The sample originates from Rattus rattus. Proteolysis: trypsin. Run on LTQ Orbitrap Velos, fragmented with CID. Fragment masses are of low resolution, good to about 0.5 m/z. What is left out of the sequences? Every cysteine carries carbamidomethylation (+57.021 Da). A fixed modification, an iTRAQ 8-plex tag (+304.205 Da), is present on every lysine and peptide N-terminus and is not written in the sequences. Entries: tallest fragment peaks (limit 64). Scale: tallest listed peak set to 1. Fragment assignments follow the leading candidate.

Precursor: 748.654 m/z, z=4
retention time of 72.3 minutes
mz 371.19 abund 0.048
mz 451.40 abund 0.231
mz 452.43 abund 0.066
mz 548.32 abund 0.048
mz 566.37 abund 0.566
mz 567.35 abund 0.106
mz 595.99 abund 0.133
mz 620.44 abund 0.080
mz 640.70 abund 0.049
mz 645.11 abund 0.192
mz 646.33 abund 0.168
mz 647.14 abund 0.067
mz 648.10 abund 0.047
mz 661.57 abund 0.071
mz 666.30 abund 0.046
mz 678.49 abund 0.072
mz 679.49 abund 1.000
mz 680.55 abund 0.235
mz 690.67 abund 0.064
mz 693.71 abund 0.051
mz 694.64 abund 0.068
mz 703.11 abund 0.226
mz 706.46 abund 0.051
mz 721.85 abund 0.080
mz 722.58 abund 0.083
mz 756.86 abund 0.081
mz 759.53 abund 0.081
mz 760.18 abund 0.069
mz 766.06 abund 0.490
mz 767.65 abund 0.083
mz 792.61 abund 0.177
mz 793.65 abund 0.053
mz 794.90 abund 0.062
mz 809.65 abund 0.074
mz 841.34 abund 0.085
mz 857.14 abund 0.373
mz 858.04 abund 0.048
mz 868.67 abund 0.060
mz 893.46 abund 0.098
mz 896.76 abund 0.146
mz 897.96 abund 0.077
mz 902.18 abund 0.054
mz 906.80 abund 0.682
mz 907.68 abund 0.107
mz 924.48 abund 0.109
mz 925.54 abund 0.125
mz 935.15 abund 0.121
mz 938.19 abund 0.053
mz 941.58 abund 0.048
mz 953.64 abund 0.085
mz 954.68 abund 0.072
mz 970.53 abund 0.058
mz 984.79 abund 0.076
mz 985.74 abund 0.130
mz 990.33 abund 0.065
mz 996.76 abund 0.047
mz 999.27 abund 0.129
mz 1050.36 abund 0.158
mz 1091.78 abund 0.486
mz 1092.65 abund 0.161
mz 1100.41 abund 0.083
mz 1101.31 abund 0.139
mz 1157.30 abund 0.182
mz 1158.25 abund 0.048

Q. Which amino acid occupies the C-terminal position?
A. Lysine, written K.

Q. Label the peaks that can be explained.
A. 451.40 y1; 566.37 y2; 679.49 y3; 893.46 y5; 924.48 y14^2+; 706.46 b4; 857.14 b12^2+; 906.80 b13^2+; 935.15 b14^2+; 985.74 b15^2+; 1050.36 b16^2+; 1100.41 b17^2+; 1157.30 b18^2+; 548.32 y2-18; 661.57 y3-18; 1091.78 b17-18^2+; 792.61 y4 or b11^2+; 452.43 y1 M+1; 567.35 y2 M+1; 680.55 y3 M+1

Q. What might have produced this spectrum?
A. NSLSYDCIGRLEVGTETIIDK
Estimated probability: 0.99